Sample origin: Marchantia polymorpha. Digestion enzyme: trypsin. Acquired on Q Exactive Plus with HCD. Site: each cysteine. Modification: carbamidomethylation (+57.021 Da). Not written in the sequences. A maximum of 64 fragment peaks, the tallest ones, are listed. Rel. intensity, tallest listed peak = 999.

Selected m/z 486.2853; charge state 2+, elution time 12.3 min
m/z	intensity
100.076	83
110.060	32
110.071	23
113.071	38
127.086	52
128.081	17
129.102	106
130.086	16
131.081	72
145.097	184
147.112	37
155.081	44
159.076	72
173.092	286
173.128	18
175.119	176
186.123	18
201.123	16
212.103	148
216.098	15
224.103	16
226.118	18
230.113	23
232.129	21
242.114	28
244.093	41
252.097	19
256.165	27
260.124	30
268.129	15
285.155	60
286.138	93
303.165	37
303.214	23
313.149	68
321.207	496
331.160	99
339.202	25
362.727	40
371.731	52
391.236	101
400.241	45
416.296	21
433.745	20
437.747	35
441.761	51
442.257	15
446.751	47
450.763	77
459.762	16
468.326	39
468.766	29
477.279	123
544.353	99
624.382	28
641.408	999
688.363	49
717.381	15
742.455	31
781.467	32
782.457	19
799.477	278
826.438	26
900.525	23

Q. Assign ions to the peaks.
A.
- 641.41: y6
- 321.21: y6++
- 173.09: b2
- 799.48: y8
- 145.10: a2
- 175.12: y1
- 212.10: b3-H2O
- 477.28: p-H2O++
- 391.24: y8-H2O++
- 331.16: b4
- 544.35: y5
- 450.76: y9++
- 131.08: TG-CO internal
- 159.08: TG internal
- 313.15: b4-H2O
- 371.73: y7++
- 441.76: y9-H2O++
- 400.24: y8++
- 155.08: b2-H2O
- 362.73: y7-H2O++
- 303.17: a4
- 781.47: y8-H2O
- 742.46: y7
- 260.12: TGT internal
- 242.11: TGT-H2O internal
- 624.38: y6-NH3
- 339.20: PGAI internal
- 230.11: b3
- 303.21: y2
- 900.53: y9
- 416.30: y3
- 782.46: y8-NH3
- 226.12: PGA internal
- 442.26: y9-NH3++

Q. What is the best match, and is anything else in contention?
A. ATGTPGAIKR
ID confidence: near certain, 99%

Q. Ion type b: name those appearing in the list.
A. b2, b3 and b4.

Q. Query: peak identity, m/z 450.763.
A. The ion y9++ accounts for m/z 450.763: the last 9 residues (TGTPGAIKR), charge 2+.

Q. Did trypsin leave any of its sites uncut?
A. The chain stayed uncut after K9, which makes 1.

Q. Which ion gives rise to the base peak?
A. Ion y6 is the peak at m/z 641.408: the last 6 residues (PGAIKR), charge 1+.